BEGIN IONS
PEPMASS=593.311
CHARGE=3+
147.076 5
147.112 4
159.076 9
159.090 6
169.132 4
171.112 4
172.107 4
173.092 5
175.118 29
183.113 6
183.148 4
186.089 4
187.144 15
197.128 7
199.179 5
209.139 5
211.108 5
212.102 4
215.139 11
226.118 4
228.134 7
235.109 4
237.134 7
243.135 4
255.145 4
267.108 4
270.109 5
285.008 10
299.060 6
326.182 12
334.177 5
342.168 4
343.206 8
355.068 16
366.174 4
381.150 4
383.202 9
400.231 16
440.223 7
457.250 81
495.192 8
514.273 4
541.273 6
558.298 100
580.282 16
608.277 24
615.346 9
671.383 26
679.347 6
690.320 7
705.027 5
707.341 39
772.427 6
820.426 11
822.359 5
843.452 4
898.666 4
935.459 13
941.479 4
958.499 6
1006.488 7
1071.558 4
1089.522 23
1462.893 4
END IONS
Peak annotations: y6 558.298 | y5 457.250 | b6 707.341 | y1 175.118 | y7 671.383 | b5 608.277 | b10-H2O 1089.522 | a5 580.282 | y4 400.231 | internal TL-CO 187.144 | b8 935.459 | y3-NH3 326.182 | b7 820.426 | internal TL 215.139 | y4-NH3 383.202 | internal TG 159.076 | y3 343.206 | internal NNEH 495.192 | b6-NH3 690.320 | y5-NH3 440.223 | internal HV 237.134 | internal TL-H2O 197.128 | b2 228.134 | b9 1006.488 | y8 772.427 | y10 958.499 | a6 679.347 | y6-NH3 541.273 | internal HV-CO 209.139 | internal AT 173.092 | b2-NH3 211.108 | y9 843.452 | internal GGP 212.102 | internal EH 267.108 | y11 1071.558 | internal EHV 366.174 | y3++ 172.107 | internal NEH 381.150 | internal GPA 226.118 | y10-NH3 941.479
Call: INNEHVIDATLTGGPAR
P(correct): 99%
Modifications: none
Chemical formula: C75H124N24O26
Calculated mass: 1776.9119 Da
Backbone bonds with an ion: 12 of 16
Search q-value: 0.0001
Organism: Homo sapiens
Measured neutral mass: 1776.911 Da

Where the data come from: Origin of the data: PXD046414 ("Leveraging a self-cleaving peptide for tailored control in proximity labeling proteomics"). Material from Homo sapiens was analysed. Sample details: material: cells; extract: streptavidin pull-down of biotinylated proteins. Proteins were proteolysed with trypsin. Acquired on Q Exactive HF. Processing: isotope clusters collapsed and converted to charge 1; other peaks left as measured.